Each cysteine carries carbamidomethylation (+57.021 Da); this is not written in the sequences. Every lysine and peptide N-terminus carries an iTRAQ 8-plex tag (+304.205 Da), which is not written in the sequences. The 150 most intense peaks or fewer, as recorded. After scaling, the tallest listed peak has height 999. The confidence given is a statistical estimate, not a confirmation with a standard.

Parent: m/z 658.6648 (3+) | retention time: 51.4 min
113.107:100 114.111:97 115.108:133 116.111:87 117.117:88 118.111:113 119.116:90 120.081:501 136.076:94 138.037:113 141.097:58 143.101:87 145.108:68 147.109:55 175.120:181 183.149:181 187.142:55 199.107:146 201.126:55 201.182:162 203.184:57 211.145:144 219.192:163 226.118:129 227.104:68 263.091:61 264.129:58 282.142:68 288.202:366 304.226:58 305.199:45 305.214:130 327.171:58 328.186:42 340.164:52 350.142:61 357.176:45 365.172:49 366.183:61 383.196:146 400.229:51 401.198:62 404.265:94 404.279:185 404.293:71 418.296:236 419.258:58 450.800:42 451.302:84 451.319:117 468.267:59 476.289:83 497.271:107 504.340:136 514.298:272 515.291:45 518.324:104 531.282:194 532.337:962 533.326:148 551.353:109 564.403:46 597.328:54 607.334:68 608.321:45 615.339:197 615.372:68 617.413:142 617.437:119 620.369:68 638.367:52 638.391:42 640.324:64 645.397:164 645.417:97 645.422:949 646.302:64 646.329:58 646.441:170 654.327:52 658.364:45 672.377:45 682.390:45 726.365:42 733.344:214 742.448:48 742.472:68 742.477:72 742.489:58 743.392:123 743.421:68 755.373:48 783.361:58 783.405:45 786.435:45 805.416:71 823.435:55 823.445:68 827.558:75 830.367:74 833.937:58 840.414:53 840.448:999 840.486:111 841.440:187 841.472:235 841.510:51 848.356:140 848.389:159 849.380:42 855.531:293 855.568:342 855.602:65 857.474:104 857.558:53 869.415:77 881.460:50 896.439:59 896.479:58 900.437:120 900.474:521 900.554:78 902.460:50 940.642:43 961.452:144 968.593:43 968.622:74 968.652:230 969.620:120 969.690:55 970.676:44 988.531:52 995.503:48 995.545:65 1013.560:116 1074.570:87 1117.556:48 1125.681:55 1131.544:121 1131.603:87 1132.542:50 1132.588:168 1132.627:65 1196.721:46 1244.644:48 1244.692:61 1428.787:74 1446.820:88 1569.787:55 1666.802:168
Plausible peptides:
#1 VFSFDLLDSDGGEIR	99%
Modified residues: only the fixed ones
Elemental formula: C81[13C]7H136N21[15N]O29
Calculated monoisotopic mass: 1973.0049 Da
Precursor error: -16.3 ppm
Intensity explained: 19%
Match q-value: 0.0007
Precursor neutral mass: 1972.973 Da
Order not fixed by the main ion series: F4-D5, G11-E13
Labelled peaks: 113.107 = reporter ion | 114.111 = reporter ion | 115.108 = reporter ion | 116.111 = reporter ion | 117.117 = reporter ion | 118.111 = reporter ion | 119.116 = reporter ion | 175.120 = y1 | 288.202 = y2 | 305.214 = whole tag | 404.279 = b1 | 531.282 = y5 | 551.353 = b2 | 620.369 = b3-H2O | 638.391 = b3 | 646.302 = y6 | 733.344 = y7 | 830.367 = y8-H2O | 848.389 = y8 | 900.474 = b5 | 961.452 = y9 | 995.545 = b6-H2O | 1013.560 = b6

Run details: The sample was sourced from Arachis hypogaea. Recorded for this sample: run type: fraction series; material: shell; extract: high-pH reversed-phase peptide fraction; itraq channels: mixed treatment conditions. The proteins were cleaved with trypsin. The instrument in this experiment was TripleTOF 5600.